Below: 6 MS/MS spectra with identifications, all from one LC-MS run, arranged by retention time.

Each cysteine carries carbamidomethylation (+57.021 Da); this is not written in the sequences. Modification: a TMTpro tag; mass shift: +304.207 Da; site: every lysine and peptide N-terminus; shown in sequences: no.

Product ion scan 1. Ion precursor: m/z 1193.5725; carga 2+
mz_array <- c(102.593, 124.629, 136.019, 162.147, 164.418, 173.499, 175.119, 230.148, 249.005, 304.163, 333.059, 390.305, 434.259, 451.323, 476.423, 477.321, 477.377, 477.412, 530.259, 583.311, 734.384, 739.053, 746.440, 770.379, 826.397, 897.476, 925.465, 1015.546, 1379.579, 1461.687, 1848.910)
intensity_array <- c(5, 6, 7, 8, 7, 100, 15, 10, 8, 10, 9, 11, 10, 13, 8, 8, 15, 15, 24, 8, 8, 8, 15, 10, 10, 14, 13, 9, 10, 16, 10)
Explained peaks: 1461.687: y13 | 175.119: y1 | 925.465: b6 | 826.397: b5 | 434.259: b1 | 734.384: y6
Possible identities:
1) ESMSSVPADVETDESVLMR [90%]
Mass error: -2.5 ppm | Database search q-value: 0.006 | Taxon: Mus musculus

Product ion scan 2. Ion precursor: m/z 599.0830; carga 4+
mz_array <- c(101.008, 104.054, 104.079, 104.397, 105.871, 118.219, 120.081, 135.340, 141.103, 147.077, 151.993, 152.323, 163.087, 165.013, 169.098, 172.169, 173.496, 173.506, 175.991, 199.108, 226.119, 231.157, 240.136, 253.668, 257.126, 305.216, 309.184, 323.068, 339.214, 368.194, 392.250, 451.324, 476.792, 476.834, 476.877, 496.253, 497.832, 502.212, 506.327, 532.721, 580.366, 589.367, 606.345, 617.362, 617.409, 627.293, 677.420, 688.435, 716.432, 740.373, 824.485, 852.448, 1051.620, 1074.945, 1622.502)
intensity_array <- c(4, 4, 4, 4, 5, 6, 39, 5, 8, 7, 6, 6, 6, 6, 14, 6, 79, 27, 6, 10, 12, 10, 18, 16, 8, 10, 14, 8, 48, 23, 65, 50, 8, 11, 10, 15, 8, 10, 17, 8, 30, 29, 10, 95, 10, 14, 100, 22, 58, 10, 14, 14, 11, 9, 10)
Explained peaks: 677.420: y3 | 617.362: b3 | 392.250: b1 | 716.432: b4 | 451.324: y1 | 339.214: y3++ | 120.081: F immonium | 580.366: y2 | 589.367: a3 | 368.194: internal PAAQ | 688.435: a4 | 240.136: internal PAA | 496.253: internal PAAQQ | 824.485: y4 | 169.098: internal PA | 627.293: internal PAAQQM | 226.119: internal PQ | 1051.620: y6 | 305.216: whole tag | 141.103: internal PA-CO | 257.126: internal QQ | 104.054: M immonium
Possible identities:
1) SPQVPAAQQMLNFPEK [99%]
Mass error: -1.7 ppm | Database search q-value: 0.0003 | Taxon: Mus musculus

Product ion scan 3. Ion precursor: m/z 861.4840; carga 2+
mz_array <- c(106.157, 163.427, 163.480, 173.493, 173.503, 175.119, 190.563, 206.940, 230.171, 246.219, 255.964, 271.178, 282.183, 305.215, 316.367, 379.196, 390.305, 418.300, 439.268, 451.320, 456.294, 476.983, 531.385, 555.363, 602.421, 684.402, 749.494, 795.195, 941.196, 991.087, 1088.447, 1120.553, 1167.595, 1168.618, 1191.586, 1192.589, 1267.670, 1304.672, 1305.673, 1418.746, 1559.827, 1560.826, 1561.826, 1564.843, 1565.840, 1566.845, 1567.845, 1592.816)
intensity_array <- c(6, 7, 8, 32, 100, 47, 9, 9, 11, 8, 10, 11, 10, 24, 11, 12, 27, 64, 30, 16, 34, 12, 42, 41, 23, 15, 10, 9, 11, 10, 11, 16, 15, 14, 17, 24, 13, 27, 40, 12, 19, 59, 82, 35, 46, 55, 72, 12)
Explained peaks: 418.300: b1 | 175.119: y1 | 531.385: b2 | 555.363: y5 | 1305.673: y11 13C | 456.294: y4 | 439.268: y4-NH3 | 1304.672: y11 | 390.305: a1 | 305.215: whole tag | 1192.589: y10 13C | 602.421: b3 | 1191.586: y10 | 1120.553: y9 | 684.402: y6 | 271.178: y2-NH3 | 749.494: b4 | 282.183: internal PAL
Possible identities:
1) LIAFCEEVPALR [99%]
Mass error: +1.6 ppm | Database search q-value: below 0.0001 | Taxon: Mus musculus

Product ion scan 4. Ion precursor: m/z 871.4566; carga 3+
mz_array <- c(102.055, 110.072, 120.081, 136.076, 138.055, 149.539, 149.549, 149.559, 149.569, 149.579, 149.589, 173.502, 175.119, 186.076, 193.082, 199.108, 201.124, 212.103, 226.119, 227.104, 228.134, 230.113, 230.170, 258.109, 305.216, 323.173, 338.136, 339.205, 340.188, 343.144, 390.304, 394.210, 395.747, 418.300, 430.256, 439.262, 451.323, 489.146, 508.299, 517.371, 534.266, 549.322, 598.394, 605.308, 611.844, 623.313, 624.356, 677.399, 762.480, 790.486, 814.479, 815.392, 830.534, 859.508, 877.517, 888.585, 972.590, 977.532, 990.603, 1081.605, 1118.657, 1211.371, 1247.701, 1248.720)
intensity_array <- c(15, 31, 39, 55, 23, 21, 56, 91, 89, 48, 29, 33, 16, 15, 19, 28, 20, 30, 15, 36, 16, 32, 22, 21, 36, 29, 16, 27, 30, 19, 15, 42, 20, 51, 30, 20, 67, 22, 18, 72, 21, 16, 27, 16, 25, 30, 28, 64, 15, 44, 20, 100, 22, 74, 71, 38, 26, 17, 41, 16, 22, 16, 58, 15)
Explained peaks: 815.392: y9 | 859.508: b5-H2O | 517.371: b2 | 877.517: b5 | 677.399: b3 | 1247.701: b8 | 418.300: b1 | 790.486: b4 | 394.210: internal PPQA | 990.603: b6 | 305.216: whole tag | 230.113: internal ASA | 340.188: internal PEL | 212.103: internal ASA-H2O | 323.173: internal PPQ | 972.590: b6-H2O | 1118.657: b7 | 534.266: internal PNPPQ | 193.082: y2 | 605.308: internal PNPPQA | 102.055: E immonium | 390.304: a1
Possible identities:
1) LVCLSLQEPELPNPPQASAASS [90%]
Mass error: -0.3 ppm | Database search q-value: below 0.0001 | Taxon: Mus musculus

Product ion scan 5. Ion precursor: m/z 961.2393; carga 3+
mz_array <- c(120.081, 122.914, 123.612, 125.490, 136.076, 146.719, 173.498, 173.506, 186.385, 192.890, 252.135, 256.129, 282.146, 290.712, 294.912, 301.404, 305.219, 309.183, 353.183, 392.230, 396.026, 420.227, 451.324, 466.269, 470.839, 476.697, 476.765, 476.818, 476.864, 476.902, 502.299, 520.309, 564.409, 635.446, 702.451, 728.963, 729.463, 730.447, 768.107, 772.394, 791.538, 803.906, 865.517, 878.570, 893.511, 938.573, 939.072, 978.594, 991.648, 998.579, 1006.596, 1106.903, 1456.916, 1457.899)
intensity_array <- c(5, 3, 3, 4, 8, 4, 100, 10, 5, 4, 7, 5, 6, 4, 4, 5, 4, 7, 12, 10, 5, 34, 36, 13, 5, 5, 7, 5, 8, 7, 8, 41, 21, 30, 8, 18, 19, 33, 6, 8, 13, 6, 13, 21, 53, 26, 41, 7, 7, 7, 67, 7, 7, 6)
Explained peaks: 1006.596: b6 | 893.511: b5 | 520.309: b2 | 939.072: y17++ 13C | 451.324: y1 | 420.227: internal PPGPA | 730.447: b4 | 635.446: y3 | 938.573: y17++ | 878.570: y6 | 564.409: y2 | 729.463: y12++ 13C | 728.963: y12++ | 865.517: a5 | 466.269: internal PPSAL | 791.538: y5 | 353.183: internal APPS | 136.076: Y immonium | 702.451: a4 | 502.299: b2-H2O | 252.135: internal PPG | 991.648: y7 | 1456.916: y12 | 282.146: internal PPS | 256.129: internal PSA | 305.219: whole tag
Possible identities:
1) SQPLYLPPGPAPPSALLSGVALK [99%]
Mass error: -0.5 ppm | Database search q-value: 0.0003 | Taxon: Mus musculus

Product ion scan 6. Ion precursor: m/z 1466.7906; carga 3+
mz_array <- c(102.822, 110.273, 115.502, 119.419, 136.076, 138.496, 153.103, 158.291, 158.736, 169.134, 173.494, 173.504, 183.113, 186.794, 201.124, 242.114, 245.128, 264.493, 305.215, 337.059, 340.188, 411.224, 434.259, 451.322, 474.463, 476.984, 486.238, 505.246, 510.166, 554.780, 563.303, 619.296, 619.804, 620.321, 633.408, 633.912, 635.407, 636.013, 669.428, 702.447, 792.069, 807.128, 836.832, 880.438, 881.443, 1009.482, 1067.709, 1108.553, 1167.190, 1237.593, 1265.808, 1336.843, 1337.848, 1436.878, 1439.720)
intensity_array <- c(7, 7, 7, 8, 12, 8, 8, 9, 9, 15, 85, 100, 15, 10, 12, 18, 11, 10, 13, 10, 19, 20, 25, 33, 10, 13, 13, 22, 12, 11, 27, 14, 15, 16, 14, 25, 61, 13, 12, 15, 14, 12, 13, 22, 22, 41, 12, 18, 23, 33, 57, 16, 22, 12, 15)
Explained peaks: 635.407: y3 | 1265.808: y6 | 1009.482: b6 | 451.322: y1 | 1237.593: b8 | 563.303: b2 | 434.259: b1 | 881.443: b5 13C | 880.438: b5 | 1337.848: y7 13C | 411.224: internal PLEA | 340.188: internal PLE | 242.114: internal PGS | 1108.553: b7 | 620.321: b3 | 1336.843: y7 | 702.447: internal APTK | 633.408: y6++ | 305.215: whole tag | 486.238: internal PGSPF | 1067.709: y4 | 136.076: Y immonium
Possible identities:
1) EEGPYEVEVTYDGVPVPGSPFPLEAVAPTKPSK [90%]
Mass error: -0.1 ppm | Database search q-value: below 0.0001 | Taxon: Mus musculus

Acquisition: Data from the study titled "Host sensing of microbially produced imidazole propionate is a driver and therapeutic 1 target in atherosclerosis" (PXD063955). This one is from Mus musculus. Digestion protease: trypsin. Precursors were fragmented using HCD; instrument: Orbitrap Fusion.